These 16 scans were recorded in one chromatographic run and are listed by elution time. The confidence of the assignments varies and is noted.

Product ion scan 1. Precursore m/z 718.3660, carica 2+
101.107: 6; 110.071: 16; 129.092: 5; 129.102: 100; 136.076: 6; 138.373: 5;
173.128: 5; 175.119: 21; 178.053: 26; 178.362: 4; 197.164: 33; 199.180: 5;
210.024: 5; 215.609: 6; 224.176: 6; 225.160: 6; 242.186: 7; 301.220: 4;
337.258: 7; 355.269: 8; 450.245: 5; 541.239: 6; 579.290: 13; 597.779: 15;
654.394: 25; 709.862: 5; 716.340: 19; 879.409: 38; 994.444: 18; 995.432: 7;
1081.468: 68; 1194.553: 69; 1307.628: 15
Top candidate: KIISDYHQ[+0.9840]QFR (prob. 0.95)
Residues the ladder does not order: Q9-F10
Marked peaks: {"y9": 1194.55, "y8": 1081.47, "y6": 879.41, "y1": 175.12, "y5": 716.34, "y7": 994.44, "immonium H": 110.07, "y9++": 597.78, "y10": 1307.63, "y4": 579.29, "b3": 355.27, "b2": 242.19, "b3-H2O": 337.26, "b2-NH3": 225.16, "a1": 101.11, "y8++": 541.24, "b2-H2O": 224.18, "immonium Y": 136.08, "y3": 450.25, "p-NH3++": 709.86}

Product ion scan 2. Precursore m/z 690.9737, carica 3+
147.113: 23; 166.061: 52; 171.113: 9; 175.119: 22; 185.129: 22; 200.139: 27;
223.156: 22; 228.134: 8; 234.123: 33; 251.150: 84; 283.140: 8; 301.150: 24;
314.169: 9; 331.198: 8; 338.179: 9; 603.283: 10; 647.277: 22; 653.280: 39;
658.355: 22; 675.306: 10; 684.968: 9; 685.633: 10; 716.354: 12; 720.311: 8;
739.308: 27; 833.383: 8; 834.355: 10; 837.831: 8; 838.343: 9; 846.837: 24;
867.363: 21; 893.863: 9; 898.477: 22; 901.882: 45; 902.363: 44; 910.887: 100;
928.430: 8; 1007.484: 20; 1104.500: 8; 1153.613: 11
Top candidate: IHSGSFQSQVELSNDQEK, carrying a calcium ion in place of two protons (+37.947 Da) at an undetermined site (prob. 0.40)
Marked peaks: {"y16++": 910.89, "b2": 251.15, "y16-H2O++": 901.88, "y16-NH3++": 902.36, "y17+++": 653.28, "int QV-CO": 200.14, "y1": 147.11, "a2": 223.16, "y15++": 867.36, "b15++": 834.36, "b3": 338.18, "p-H2O+++": 684.97, "y6": 720.31, "int QV": 228.13, "y7": 833.38}

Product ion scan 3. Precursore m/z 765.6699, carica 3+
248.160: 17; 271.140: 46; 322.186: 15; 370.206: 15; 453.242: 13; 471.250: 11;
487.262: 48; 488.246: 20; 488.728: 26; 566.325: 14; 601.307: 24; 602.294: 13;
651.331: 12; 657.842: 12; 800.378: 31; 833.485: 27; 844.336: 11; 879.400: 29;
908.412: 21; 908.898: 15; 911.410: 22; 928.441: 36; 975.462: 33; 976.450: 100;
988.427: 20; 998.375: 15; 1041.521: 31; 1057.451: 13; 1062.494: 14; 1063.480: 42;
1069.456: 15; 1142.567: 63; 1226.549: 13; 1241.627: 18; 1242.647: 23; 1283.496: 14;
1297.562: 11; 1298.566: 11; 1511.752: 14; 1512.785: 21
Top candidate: FN[+0.9840]KNNEGTYYSPNYN[+0.9840]PQSR (prob. 0.15); FNKN[+0.9840]NEGTYYSPNYN[+0.9840]PQSR (prob. 0.15); FN[+0.9840]KNNEGTYYSPN[+0.9840]YNPQSR (prob. 0.15); FNKNN[+0.9840]EGTYYSPNYN[+0.9840]PQSR (prob. 0.15)
The fragments leave the site open.
Marked peaks (best match): {"y8": 976.45, "y4": 487.26, "y9": 1063.48, "y7": 879.40, "y8++": 488.73, "b9": 1069.46, "y10": 1226.55, "y5": 602.29}

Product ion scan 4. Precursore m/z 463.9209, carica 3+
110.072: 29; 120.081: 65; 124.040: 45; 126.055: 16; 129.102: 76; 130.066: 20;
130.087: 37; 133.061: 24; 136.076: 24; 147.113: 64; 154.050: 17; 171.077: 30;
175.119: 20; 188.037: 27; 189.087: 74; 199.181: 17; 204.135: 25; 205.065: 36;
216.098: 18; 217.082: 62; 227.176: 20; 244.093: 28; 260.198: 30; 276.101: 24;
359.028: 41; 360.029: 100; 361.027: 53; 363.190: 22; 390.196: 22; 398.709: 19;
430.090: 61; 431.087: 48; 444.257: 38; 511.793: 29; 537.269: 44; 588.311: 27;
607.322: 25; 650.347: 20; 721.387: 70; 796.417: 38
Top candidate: LLIPSTRMSDAGK with an M+1 precursor (prob. 0.35); ALFVFM[+15.9949]ALSFAR with an M+1 precursor (prob. 0.15)
Different peptides fit this precursor.
Marked peaks (best match): {"y1-H2O": 129.10, "y1": 147.11, "y1-NH3": 130.09, "y2": 204.14, "y4": 390.20, "b2": 227.18, "a2": 199.18}

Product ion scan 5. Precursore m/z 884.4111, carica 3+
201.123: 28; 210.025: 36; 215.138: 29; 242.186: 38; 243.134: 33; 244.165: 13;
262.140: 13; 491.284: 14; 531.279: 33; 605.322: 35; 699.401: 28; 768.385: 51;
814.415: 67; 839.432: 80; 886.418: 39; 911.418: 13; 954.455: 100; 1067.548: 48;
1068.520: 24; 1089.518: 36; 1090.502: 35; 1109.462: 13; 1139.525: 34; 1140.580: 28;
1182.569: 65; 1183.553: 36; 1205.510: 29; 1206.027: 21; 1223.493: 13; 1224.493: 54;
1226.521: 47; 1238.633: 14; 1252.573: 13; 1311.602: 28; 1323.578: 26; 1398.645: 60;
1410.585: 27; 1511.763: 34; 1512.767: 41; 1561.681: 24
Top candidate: LKTQ[+0.9840]FNNNEYSQ[+0.9840]DLDAYNTKDK (prob. 0.35); LKTQFNN[+0.9840]NEYSQ[+0.9840]DLDAYNTKDK (prob. 0.20); LKTQFN[+0.9840]NNEYSQ[+0.9840]DLDAYNTKDK (prob. 0.20); LKTQFNNN[+0.9840]EYSQ[+0.9840]DLDAYNTKDK (prob. 0.15)
The fragments leave the site open.
Marked peaks (best match): {"y8": 954.46, "y7": 839.43, "y10": 1182.57, "y12": 1398.65, "y6": 768.39, "y9": 1067.55, "b2": 242.19, "y5": 605.32, "b9": 1090.50, "y20++": 1205.51, "y11": 1311.60, "b11-NH3": 1323.58, "y13": 1561.68, "y4": 491.28, "y2": 262.14}

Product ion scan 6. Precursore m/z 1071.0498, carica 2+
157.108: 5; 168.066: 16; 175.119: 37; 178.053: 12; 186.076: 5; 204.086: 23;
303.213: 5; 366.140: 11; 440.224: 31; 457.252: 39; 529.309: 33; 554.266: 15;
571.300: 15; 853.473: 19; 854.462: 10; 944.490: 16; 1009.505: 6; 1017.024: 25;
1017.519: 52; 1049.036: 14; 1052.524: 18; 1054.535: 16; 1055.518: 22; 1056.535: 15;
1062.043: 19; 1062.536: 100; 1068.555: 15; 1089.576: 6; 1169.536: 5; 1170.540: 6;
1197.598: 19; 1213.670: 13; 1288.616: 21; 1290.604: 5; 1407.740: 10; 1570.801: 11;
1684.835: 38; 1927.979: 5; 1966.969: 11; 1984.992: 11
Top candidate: RGHLFLQ[+0.9840]TDQPIYNPGQR (prob. 0.80)
Marked peaks: {"p-NH3++": 1062.54, "y4": 457.25, "b14": 1684.84, "y1": 175.12, "y4-NH3": 440.22, "y9-NH3": 1055.52, "y11": 1288.62, "b7": 853.47, "p-H2O++": 1062.04, "b10": 1197.60, "b9-NH3": 1052.52, "y8": 944.49, "y5": 571.30, "y5-NH3": 554.27, "y17": 1984.99, "b13": 1570.80, "b17": 1966.97, "b12": 1407.74, "y10-NH3": 1170.54, "y1-H2O": 157.11, "y16": 1927.98}

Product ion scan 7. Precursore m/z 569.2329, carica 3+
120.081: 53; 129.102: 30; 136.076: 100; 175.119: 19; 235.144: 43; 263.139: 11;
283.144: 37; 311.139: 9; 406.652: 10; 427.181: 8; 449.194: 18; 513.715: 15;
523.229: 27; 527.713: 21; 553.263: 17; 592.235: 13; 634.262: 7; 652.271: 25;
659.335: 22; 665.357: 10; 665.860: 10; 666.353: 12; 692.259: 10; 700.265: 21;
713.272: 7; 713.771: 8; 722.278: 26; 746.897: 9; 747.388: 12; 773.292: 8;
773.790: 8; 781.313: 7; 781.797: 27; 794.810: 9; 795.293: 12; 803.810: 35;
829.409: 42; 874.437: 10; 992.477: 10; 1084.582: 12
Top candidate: VYAYYNLEESC[+57.0215]TR + a calcium ion in place of two protons (+37.947 Da) (site open) (prob. 0.40)
Marked peaks: {"immonium Y": 136.08, "a2": 235.14, "y12++": 803.81, "y4": 523.23, "y11++": 722.28, "y5": 652.27, "y1": 175.12, "y12-NH3++": 795.29, "b2": 263.14, "y12-H2O++": 794.81, "y11-NH3++": 713.77, "y11-H2O++": 713.27, "y5-H2O": 634.26}

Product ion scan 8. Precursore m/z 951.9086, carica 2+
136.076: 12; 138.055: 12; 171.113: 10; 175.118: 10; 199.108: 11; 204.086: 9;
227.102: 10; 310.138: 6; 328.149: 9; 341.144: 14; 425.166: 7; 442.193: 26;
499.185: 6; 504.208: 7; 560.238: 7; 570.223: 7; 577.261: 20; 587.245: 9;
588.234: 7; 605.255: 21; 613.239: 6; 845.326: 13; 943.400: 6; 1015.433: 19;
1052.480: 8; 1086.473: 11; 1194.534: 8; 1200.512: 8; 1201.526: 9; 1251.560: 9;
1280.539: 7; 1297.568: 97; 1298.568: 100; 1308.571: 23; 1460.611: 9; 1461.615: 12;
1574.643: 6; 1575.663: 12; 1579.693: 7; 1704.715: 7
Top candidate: TPENYPNAGLTMN[+0.9840]YC[+57.0215]R with an M+1 precursor (prob. 0.70); TPENYPN[+0.9840]AGLTMN[+0.9840]YC[+57.0215]R (prob. 0.10)
The extra dalton could be deamidation or an isotope peak.
Marked peaks (best match): {"y11 13C": 1298.57, "y11": 1297.57, "b4": 442.19, "b5": 605.26, "a5": 577.26, "y8": 1015.43, "int PEN": 341.14, "y6": 845.33, "immonium Y": 136.08, "y9": 1086.47, "b2": 199.11, "a2": 171.11, "y1": 175.12, "int PE": 227.10, "b5-H2O": 587.25, "b3": 328.15, "y10": 1200.51, "y11-NH3": 1280.54, "b5-NH3": 588.23, "b4-NH3": 425.17, "int PENY": 504.21, "y4": 613.24, "b3-H2O": 310.14}

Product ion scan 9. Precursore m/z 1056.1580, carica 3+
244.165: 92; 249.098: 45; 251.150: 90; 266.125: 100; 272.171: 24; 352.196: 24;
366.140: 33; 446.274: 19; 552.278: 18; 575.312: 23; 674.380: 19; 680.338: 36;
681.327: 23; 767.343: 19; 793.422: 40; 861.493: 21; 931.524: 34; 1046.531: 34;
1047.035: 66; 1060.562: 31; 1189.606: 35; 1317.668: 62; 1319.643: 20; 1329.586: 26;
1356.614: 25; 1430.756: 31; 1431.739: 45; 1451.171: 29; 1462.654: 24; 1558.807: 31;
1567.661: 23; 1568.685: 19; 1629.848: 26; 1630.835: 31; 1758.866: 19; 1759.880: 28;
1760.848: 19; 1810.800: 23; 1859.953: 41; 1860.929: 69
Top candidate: HQPQEFPTYVEPTNDEIC[+47.9847]EAFRKDPK (prob. 0.35)
Marked peaks: {"b2": 266.13, "y2": 244.17, "b2-NH3": 249.10, "y24++": 1451.17, "y22-H2O++": 1329.59, "b11": 1356.61, "y15": 1810.80, "y7": 861.49, "b6": 767.34}

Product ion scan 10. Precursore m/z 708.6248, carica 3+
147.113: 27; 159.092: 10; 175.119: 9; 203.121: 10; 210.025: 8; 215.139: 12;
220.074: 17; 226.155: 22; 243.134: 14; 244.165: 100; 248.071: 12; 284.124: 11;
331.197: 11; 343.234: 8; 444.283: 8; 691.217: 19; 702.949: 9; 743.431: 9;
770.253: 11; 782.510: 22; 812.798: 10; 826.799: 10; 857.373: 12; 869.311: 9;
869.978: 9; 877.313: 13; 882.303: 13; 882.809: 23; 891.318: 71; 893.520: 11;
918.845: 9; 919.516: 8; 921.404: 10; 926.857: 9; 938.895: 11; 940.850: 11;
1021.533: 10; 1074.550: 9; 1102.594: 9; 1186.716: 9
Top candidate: C[+57.0215]SYTEDAQC[+57.0215]IDGTIEVPK with a calcium ion in place of two protons (+37.947 Da); the site is not settled (prob. 0.40)
Marked peaks: {"y2": 244.17, "y1": 147.11, "y2-H2O": 226.16, "a2": 220.07, "b2": 248.07, "y15++": 857.37, "y16++": 938.90, "p-NH3+++": 702.95, "y7": 743.43, "y3": 343.23}

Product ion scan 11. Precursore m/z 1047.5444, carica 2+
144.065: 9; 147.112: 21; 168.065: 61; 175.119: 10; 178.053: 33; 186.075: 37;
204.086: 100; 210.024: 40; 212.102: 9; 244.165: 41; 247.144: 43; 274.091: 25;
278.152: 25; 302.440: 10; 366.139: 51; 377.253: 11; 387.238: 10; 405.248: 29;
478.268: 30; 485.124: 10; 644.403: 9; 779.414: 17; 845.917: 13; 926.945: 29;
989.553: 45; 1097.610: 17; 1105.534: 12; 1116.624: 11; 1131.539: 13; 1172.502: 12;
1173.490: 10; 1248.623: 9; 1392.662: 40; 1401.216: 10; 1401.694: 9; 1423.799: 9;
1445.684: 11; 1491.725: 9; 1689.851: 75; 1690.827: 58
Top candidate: KIYPTVNC[+57.0215]Q[+0.9840]PLGMISLMK (prob. 0.75); KIYPTVN[+0.9840]C[+57.0215]QPLGMISLMK (prob. 0.25)
The fragments leave the site open.
Marked peaks (best match): {"y9": 989.55, "y12": 1392.66, "y4": 478.27, "y16++": 926.95, "b3": 405.25, "y2": 278.15, "y1": 147.11, "y7": 779.41, "b9": 1105.53, "a3": 377.25, "b3-H2O": 387.24, "y13": 1491.73}

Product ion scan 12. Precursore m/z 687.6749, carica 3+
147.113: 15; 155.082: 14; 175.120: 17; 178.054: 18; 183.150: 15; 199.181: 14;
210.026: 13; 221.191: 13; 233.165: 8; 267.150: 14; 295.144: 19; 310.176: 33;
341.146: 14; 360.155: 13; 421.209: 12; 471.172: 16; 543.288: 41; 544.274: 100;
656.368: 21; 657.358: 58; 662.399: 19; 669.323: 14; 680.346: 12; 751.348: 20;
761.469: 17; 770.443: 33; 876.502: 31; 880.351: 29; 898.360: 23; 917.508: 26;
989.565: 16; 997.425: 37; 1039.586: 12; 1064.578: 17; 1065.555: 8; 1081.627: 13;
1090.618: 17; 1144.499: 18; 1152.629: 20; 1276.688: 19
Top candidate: M[+15.9949]DYKGDATVFFILPNQ[+0.9840]GK (prob. 0.50); M[+15.9949]DYKGDATVFFILPN[+0.9840]QGK (prob. 0.35)
The fragments leave the site open.
Marked peaks (best match): {"y5": 544.27, "y6": 657.36, "b9": 997.43, "y7": 770.44, "b8-H2O": 880.35, "y8": 917.51, "b8": 898.36, "int FF": 295.14, "b10": 1144.50, "y9": 1064.58, "y1": 147.11, "int FF-CO": 267.15, "int PNQ[+0.9840]": 341.15}

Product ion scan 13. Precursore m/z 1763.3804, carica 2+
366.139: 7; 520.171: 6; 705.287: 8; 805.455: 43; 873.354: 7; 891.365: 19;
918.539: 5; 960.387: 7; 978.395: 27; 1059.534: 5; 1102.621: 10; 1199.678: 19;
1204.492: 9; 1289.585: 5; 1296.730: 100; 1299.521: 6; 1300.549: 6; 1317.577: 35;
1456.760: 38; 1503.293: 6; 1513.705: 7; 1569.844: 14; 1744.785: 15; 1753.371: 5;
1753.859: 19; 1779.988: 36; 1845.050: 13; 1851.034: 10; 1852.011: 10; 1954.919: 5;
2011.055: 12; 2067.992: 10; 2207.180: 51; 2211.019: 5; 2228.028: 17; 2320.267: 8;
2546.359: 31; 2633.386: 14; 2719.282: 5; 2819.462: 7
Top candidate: C[+57.0215]TEEGKWSPELPVC[+57.0215]APIIC[+57.0215]PPPSIPTFATLR with an M+2 precursor (prob. 0.99)
Residues the ladder does not order: C1-E4, G5-K6, P9-E10, P12-V13, P16-I17, P22-S23, P25-R31
Marked peaks: {"y12": 1296.73, "y20": 2207.18, "y7": 805.46, "y13": 1456.76, "y16": 1779.99, "b11": 1317.58, "y23": 2546.36, "b8": 978.40, "y11": 1199.68, "p-NH3++": 1753.86, "b7": 891.37, "b19": 2228.03, "b15": 1744.79, "y24": 2633.39, "y14": 1569.84, "y18": 2011.06, "b18": 2067.99, "y17": 1851.03, "y10": 1102.62, "b10": 1204.49, "y21": 2320.27, "b6": 705.29, "b8-H2O": 960.39, "b7-H2O": 873.35, "b13": 1513.71, "y25": 2819.46, "b11-NH3": 1300.55, "b4": 520.17, "b17": 1954.92, "y8": 918.54, "a11": 1289.59, "p-H2O++": 1753.37, "b24": 2719.28, "b19-NH3": 2211.02}

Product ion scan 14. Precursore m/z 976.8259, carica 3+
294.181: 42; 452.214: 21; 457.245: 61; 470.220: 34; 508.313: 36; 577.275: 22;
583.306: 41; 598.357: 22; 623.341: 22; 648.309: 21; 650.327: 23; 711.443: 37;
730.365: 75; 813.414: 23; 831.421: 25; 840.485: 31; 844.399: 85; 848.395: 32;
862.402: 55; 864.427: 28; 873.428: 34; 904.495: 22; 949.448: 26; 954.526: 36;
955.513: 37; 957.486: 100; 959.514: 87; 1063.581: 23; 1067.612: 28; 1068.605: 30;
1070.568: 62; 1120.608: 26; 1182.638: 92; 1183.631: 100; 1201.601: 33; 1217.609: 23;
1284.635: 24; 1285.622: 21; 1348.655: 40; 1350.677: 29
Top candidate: GLIKDALEN[+0.9840]IDPATQM[+15.9949]MILNC[+57.0215]IYFK (prob. 0.40); GLIKDALENIDPATQM[+15.9949]MILNC[+57.0215]IYFK with an M+1 precursor (prob. 0.25); GLIKDALEN[+0.9840]IDPATQMM[+15.9949]ILNC[+57.0215]IYFK (prob. 0.15); GLIKDALENIDPATQ[+0.9840]M[+15.9949]MILNC[+57.0215]IYFK (prob. 0.15)
Marked peaks (best match): {"b11": 1183.63, "y7": 957.49, "y6": 844.40, "y5": 730.37, "y8": 1070.57, "y3": 457.25, "y2": 294.18, "b11-H2O++": 583.31, "y10": 1348.66, "b9": 955.51, "b7": 711.44, "y14++": 873.43, "y9": 1201.60, "b8": 840.49, "b10": 1068.61, "b16++": 864.43, "b6": 598.36}

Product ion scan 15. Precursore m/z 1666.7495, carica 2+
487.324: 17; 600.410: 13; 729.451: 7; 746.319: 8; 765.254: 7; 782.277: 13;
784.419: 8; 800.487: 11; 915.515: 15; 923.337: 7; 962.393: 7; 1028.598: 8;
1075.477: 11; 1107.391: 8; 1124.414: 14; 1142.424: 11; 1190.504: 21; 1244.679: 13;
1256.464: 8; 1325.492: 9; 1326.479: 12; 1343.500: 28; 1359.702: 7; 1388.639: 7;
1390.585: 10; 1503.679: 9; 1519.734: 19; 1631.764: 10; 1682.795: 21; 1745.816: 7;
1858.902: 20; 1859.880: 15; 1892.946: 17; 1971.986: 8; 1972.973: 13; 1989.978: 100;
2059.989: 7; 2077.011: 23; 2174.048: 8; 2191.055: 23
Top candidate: SDFASNC[+57.0215]C[+57.0215]SINSPPLYC[+57.0215]DSEIDAELKNIL (prob. 0.99)
Residues the ladder does not order: S1-C7, C8-I10, P14-L15, S19-E20, K26-L29
Marked peaks: {"y17": 1989.98, "b12": 1343.50, "y19": 2191.06, "y18": 2077.01, "y14": 1682.80, "y13": 1519.73, "y16": 1892.95, "y4": 487.32, "y8": 915.52, "b10-H2O": 1124.41, "y17-NH3": 1972.97, "y11": 1244.68, "b7": 782.28, "y5": 600.41, "b12-NH3": 1326.48, "b10": 1142.42, "y7": 800.49, "b12-H2O": 1325.49, "y17-H2O": 1971.99, "int PPLYC[+57.0215]D": 746.32, "y19-NH3": 2174.05, "b11": 1256.46, "y9": 1028.60, "y18-NH3": 2059.99, "b7-NH3": 765.25, "y12": 1359.70, "y6": 729.45}

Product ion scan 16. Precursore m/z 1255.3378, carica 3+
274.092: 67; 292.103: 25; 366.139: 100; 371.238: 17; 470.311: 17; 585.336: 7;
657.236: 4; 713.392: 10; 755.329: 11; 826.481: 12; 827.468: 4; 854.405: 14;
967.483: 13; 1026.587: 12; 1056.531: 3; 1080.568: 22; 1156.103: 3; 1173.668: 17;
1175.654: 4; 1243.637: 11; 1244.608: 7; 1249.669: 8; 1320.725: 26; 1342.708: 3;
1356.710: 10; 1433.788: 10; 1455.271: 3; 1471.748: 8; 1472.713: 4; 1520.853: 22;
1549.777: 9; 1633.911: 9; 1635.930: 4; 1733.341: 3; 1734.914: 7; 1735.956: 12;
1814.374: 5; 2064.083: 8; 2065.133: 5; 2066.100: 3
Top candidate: TEVSSNHVLIYLDKVSN[+0.9840]QTLSLFFTVLQDVPVR with an M+1 precursor (prob. 0.60); TEVSSNHVLIYLDKVSNQ[+0.9840]TLSLFFTVLQDVPVR with an M+1 precursor (prob. 0.15); TEVSSNHVLIYLDKVSN[+0.9840]Q[+0.9840]TLSLFFTVLQDVPVR (prob. 0.15)
The extra dalton could be deamidation or an isotope peak.
Marked peaks (best match): {"y11": 1320.73, "b10": 1080.57, "y13": 1520.85, "y4": 470.31, "y10": 1173.67, "y3": 371.24, "b8": 854.41, "b9": 967.48, "y7": 826.48, "y9": 1026.59, "b11": 1243.64, "b7": 755.33, "y6": 713.39, "y12": 1433.79, "b12": 1356.71, "y14": 1633.91, "b13": 1471.75, "y5": 585.34, "y18": 2065.13, "b19-H2O++": 1056.53}

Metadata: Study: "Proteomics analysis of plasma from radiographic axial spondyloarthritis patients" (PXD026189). The specimen is from Homo sapiens. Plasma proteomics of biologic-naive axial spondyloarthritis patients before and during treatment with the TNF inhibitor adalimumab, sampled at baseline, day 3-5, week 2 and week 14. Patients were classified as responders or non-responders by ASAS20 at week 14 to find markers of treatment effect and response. Plasma depleted of six abundant proteins (Hu6 affinity cartridge), short SDS-PAGE migration, single band excised, trypsin digestion, label-free LC-MS/MS on Q Exactive HF. Conditions of this sample: material: depleted plasma; treatment: adalimumab; clinical group: axial spondyloarthritis, non-responder. The sample was digested using trypsin. The experiment used Q Exactive HF as its mass spectrometer.